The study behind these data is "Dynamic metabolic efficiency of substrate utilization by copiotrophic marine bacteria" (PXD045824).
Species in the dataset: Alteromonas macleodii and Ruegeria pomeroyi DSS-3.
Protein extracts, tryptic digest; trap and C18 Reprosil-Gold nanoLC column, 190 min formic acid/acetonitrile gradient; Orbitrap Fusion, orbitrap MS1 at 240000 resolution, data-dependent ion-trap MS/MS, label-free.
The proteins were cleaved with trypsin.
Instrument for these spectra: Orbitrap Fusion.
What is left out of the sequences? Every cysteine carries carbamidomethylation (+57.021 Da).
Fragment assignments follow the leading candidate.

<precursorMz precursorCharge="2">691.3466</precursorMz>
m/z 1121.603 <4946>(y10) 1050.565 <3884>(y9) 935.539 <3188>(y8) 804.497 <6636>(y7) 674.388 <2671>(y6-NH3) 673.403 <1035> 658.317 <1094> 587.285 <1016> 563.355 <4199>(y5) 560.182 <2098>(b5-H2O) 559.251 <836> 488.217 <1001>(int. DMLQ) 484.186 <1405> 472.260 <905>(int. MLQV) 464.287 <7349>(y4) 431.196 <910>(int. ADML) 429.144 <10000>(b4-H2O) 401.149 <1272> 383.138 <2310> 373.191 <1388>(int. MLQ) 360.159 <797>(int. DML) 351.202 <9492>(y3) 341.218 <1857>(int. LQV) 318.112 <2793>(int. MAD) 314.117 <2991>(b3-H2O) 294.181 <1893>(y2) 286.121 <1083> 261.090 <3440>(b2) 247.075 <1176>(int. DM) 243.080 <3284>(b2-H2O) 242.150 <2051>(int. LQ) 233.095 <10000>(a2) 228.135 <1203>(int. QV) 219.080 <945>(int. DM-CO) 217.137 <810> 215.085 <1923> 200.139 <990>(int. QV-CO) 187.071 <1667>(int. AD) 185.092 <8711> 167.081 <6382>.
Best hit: EMADMLQVIGFK
Chance of being right: 0.99
PTMs: none
Monoisotopic mass: 1380.6781 Da
Bond coverage: 8 of 11
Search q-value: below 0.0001
Protein: Glycine dehydrogenase (decarboxylating) (gcvP, Q5LLG8)
Organism: Ruegeria pomeroyi
Precursor neutral mass: 1380.679 Da